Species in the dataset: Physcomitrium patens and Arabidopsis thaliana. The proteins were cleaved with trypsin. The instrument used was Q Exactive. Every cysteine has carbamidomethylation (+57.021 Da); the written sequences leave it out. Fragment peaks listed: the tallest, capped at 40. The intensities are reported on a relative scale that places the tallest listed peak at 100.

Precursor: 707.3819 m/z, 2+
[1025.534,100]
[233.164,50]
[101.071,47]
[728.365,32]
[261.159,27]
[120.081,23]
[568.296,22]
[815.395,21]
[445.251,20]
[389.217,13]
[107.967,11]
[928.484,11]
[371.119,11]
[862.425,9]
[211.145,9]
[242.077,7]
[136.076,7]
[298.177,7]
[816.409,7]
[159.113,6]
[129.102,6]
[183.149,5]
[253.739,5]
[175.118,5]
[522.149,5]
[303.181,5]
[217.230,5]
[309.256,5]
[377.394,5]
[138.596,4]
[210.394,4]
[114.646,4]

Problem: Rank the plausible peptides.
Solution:
1. FIQPLSPADAAQR (confidence 99%)

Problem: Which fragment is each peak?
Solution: 1025.534 y(10) | 233.164 a(2) | 101.071 imm Q | 728.365 y(7) | 261.159 b(2) | 120.081 imm F | 568.296 y(11)-H2O²⁺ | 815.395 y(8) | 445.251 y(4) | 389.217 b(3) | 928.484 y(9) | 211.145 internal PL | 298.177 internal PLS | 183.149 internal PL-CO | 175.118 y(1)

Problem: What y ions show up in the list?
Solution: y1, y4, y7, y8, y9 and y10.

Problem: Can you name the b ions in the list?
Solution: b2 and b3.

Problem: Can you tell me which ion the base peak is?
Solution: m/z 1025.534 is labelled y(10), which refers to the last 10 residues (PLSPADAAQR), charge 1+.